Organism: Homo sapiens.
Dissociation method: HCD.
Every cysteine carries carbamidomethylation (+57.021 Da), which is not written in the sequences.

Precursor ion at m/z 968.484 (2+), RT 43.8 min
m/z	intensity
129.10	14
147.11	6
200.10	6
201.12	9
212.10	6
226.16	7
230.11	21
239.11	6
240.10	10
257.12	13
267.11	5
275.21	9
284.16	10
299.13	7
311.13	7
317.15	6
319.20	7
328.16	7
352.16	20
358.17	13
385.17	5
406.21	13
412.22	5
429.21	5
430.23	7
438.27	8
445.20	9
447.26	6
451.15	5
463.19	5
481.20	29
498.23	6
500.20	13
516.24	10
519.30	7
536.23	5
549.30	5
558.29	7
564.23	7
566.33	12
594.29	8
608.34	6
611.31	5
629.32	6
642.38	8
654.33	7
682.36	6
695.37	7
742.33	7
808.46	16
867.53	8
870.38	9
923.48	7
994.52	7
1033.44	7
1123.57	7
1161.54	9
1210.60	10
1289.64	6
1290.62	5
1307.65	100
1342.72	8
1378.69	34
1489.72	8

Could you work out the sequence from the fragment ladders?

Precursor record: m/z 968.484 | charge 2+ | neutral mass 1934.953 Da.

The y-ion series, read from the C-terminus, with a start of 19.018 (water plus a proton):
y1 147.11: +128.09 = K
y2 275.21: +128.10 = K
y3 438.27: +163.06 = Y
y4 566.33: +128.06 = Q
y5 695.37: +129.04 = E
y6 808.46: +113.09 = L/I
y7 923.48: +115.02 = D
y8 994.52: +71.04 = A
y9 1123.57: +129.05 = E
y10 1210.60: +87.03 = S
y11 1307.65: +97.05 = P
y12 1378.69: +71.04 = A
Step from the final y ion to the whole peptide (MH+): 557.27 = a gap, left open

b ladder, starting at 1.007 for a proton, read from the N-terminus:
b2 201.12: +200.11 = a gap that could be L/I + S, or T + V
b4 430.23: +229.11 = a gap that could be Q + T
b5 558.29: +128.06 = Q
b6 629.32: +71.03 = A

What the steps support is <200.11><229.11>QAPSEADLEQYKK; they leave the rest open. L = Leu or Ile.

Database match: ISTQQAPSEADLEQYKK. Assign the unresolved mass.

IS accounts for the 200.11 gap (calc. 200.116).
TQ accounts for the 229.11 gap (calc. 229.106).
Whole peptide: calculated 1934.959 Da, measured 1934.953.

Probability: 99%
Labelled peaks: 129.10 (y1-H2O+); 147.11 (y1+); 200.10 (int. QA); 201.12 (b2+); 212.10 (int. TQ-H2O); 230.11 (int. TQ); 257.12 (int. QQ); 275.21 (y2+); 284.16 (b3-H2O+); 299.13 (int. STQ-H2O); 317.15 (int. STQ); 328.16 (int. QQA); 358.17 (int. TQQ); 385.17 (int. APSE); 412.22 (b4-H2O+); 429.21 (int. TQQA); 430.23 (b4+); 438.27 (y3+); 445.20 (int. STQQ); 500.20 (int. PSEAD); 549.30 (y4-NH3+); 558.29 (b5+); 566.33 (y4+); 611.31 (b6-H2O+); 629.32 (b6+); 654.33 (y11++); 695.37 (y5+); 808.46 (y6+); 923.48 (y7+); 994.52 (y8+); 1123.57 (y9+); 1210.60 (y10+); 1289.64 (y11-H2O+); 1290.62 (y11-NH3+); 1307.65 (y11+); 1378.69 (y12+); 1489.72 (y13-NH3+)